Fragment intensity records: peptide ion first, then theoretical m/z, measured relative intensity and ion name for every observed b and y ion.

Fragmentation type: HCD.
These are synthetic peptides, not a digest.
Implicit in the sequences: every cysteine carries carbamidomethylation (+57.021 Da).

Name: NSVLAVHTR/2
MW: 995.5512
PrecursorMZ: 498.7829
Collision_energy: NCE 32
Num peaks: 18
175.12 213 y1
202.08 248 b2
256.65 14 y4^2+
276.17 583 y2
292.17 53 y5^2+
301.15 293 b3
348.71 130 y6^2+
398.25 51 y7^2+
413.23 175 y3
414.23 46 b4
441.76 46 y8^2+
485.27 12 b5
512.29 251 y4
583.33 661 y5
584.34 87 b6
696.42 999 y6
795.48 252 y7
882.52 35 y8

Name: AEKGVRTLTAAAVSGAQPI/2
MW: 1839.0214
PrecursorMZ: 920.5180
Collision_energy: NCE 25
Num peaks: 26
132.10 45 y1
229.15 999 y2
357.21 52 y3
485.27 16 y5
549.82 20 b11^2+
572.30 48 y6
585.34 102 b12^2+
634.87 101 b13^2+
671.37 20 y7
678.39 56 y14^2+
706.90 54 b15^2+
742.41 193 y8
742.41 193 b16^2+
742.42 193 b7
806.44 674 b17^2+
854.97 47 b18^2+
855.50 34 b8
956.55 18 b9
1027.59 38 b10
1098.62 44 y12
1098.63 44 b11
1169.66 72 b12
1268.73 136 b13
1355.76 37 y14
1483.82 86 b16
1611.88 212 b17

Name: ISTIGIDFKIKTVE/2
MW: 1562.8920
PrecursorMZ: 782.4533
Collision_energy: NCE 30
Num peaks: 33
148.06 210 y1
201.12 625 b2
247.13 291 y2
302.17 502 b3
348.18 128 y3
415.26 130 b4
432.76 21 y7^2+
472.28 281 b5
476.27 513 y4
490.28 46 y8^2+
546.82 73 y9^2+
575.33 395 y10^2+
585.36 68 b6
589.36 302 y5
608.87 129 b11^2+
631.87 413 y11^2+
659.39 316 b12^2+
682.40 497 y12^2+
708.93 218 b13^2+
717.45 351 y6
725.91 442 y13^2+
847.46 25 b8
864.52 382 y7
975.55 98 b9
979.55 543 y8
1088.64 183 b10
1092.63 201 y9
1149.65 999 y10
1216.73 154 b11
1262.74 162 y11
1317.78 50 b12
1363.78 75 y12
1450.82 78 y13

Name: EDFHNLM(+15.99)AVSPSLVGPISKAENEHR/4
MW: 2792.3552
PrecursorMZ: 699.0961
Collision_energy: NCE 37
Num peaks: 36
175.12 405 y1
245.08 57 b2
312.18 424 y2
378.18 33 y6^2+
378.67 101 b6^2+
441.22 54 y3
442.22 68 y7^2+
452.19 304 b7^2+
485.74 149 y8^2+
487.71 127 b8^2+
529.20 142 b4
542.28 68 y9^2+
545.29 83 y15^3+
555.26 242 y4
580.76 82 b10^2+
590.81 355 y10^2+
619.32 999 y11^2+
643.25 298 b5
668.85 460 y12^2+
684.31 196 y5
725.39 270 y13^2+
755.34 653 y6
756.33 566 b6
768.91 376 y14^2+
817.44 483 y15^2+
860.95 314 y16^2+
883.44 276 y7
903.37 369 b7
970.47 519 y8
974.40 485 b8
1073.47 127 b9
1083.55 123 y9
1160.50 58 b10
1180.61 360 y10
1237.63 817 y11
1336.70 226 y12

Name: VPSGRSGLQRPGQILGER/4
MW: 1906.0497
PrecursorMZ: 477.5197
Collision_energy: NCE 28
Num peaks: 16
175.12 12 y1
197.13 14 b2
237.64 2 y4^2+
361.18 17 y3
435.25 2 y8^2+
474.27 12 y4
478.60 6 b14^3+
541.97 25 y15^3+
570.98 393 y16^3+
577.33 7 y10^2+
584.32 4 b6
603.33 999 y17^3+
660.86 6 b13^2+
662.38 3 y12^2+
717.40 4 b14^2+
869.48 4 y8